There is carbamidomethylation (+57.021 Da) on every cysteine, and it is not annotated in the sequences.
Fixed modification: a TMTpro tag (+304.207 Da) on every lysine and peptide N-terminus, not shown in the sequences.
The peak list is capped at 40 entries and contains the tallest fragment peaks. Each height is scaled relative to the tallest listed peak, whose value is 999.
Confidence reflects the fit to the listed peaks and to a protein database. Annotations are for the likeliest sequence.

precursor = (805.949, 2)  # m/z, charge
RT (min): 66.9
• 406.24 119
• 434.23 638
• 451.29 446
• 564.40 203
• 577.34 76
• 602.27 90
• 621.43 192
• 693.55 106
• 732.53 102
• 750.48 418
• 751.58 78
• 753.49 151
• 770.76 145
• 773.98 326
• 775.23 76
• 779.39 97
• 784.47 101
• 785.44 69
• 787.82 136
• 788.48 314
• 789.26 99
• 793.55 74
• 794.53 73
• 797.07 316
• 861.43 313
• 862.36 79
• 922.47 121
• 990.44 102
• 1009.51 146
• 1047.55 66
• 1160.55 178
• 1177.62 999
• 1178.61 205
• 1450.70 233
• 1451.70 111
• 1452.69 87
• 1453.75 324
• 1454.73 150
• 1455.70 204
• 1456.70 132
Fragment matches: 451.29: y1 | 564.40: y2 | 621.43: y3 | 750.48: y4 | 922.47: y6 | 1009.51: y7 | 1177.62: y9 | 434.23: b1 | 602.27: b3 | 861.43: b6 | 990.44: b7 | 1047.55: b8 | 1160.55: b9 | 732.53: y4-H2O | 406.24: a1 | 797.07: p-H2O^2 | 751.58: y4+i | 862.36: b6+i | 1178.61: y9+i
Proposed sequence: EPASGDEGIK (99%)
Modifications: only the fixed ones
Chemical formula: C57[13C]14H117N13[15N]4O24
Theoretical neutral mass: 1609.8808 Da
Intensity explained: 61%
From protein: Proliferation marker protein Ki-67 (MKI67, P46013)
Stretches of unproven order: P2-A3, G5-D6

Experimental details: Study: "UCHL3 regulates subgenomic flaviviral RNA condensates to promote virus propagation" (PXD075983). Derived from Homo sapiens. The sample: strain: HEK293; material: streptavidin pulldown of cell lysate; extract: biotinylated proteins (BASU proximity labelling, streptavidin enrichment); mixed conditions: ZIKV sfRNA-BoxB or control RNA motif, Zika virus or mock infection. Proteins were cut into peptides with trypsin. Precursors were fragmented using CID; instrument: Q Exactive HF. Fragment tolerance: 0.5 m/z.